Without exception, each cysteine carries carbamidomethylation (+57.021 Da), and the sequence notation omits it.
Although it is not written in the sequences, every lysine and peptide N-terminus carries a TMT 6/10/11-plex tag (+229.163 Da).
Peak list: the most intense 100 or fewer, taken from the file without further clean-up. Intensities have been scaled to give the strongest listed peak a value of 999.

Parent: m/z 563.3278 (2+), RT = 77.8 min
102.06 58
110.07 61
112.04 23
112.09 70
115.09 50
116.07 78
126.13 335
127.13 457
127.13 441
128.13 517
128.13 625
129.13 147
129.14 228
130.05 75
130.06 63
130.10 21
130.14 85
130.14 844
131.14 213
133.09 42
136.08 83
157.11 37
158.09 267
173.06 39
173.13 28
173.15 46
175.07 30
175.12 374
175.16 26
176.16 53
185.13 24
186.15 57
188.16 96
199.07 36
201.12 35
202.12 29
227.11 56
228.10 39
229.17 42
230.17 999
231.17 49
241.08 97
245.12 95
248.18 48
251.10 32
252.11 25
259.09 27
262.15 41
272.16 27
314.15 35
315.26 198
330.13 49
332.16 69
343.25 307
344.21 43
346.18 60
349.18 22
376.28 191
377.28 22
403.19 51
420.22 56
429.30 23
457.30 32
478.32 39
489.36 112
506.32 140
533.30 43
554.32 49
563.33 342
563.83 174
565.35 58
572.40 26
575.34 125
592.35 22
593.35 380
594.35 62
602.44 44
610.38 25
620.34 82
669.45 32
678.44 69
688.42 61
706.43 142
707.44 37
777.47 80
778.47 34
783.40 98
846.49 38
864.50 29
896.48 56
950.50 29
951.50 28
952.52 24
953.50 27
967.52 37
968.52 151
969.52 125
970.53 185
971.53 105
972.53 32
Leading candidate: LYSIASSR - almost certain, 99%
Chemical formula: C47[13C]4H85N12[15N]O15
Mass error: +1.6 ppm
Explained intensity: 77%
Observed mass: 1124.641 Da
Order not shown by the fragments: none
Peak assignments:
112.09: R-NH3 immonium
126.13: reporter
127.13: reporter
127.13: reporter
128.13: reporter
128.13: reporter
129.13: reporter
129.14: reporter
130.14: reporter
130.14: reporter
131.14: reporter
136.08: Y immonium
157.11: y1-H2O
158.09: y1-NH3
173.13: SI-CO internal
175.07: SS internal
175.12: y1
185.13: IA internal
201.12: SI internal
230.17: tag ion
231.17: tag ion M+1
245.12: y2-NH3
251.10: YS internal
262.15: y2
272.16: SIA internal
315.26: a1
332.16: y3-NH3
343.25: b1
349.18: y3
403.19: y4-NH3
420.22: y4
478.32: a2
506.32: b2
533.30: y5
554.32: parent-H2O^2+
563.33: parent^2+
563.83: parent^2+ M+1
565.35: a3
575.34: b3-H2O
593.35: b3
594.35: b3 M+1
620.34: y6
678.44: a4
688.42: b4-H2O
706.43: b4
707.44: b4 M+1
777.47: b5
778.47: b5 M+1
783.40: y7
846.49: b6-H2O
864.50: b6

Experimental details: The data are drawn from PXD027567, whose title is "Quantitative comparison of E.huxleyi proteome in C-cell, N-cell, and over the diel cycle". Sample: Emiliania huxleyi. Proteins were cut into peptides with trypsin. The mass spectrometer used was Q Exactive HF, with HCD as the fragmentation method.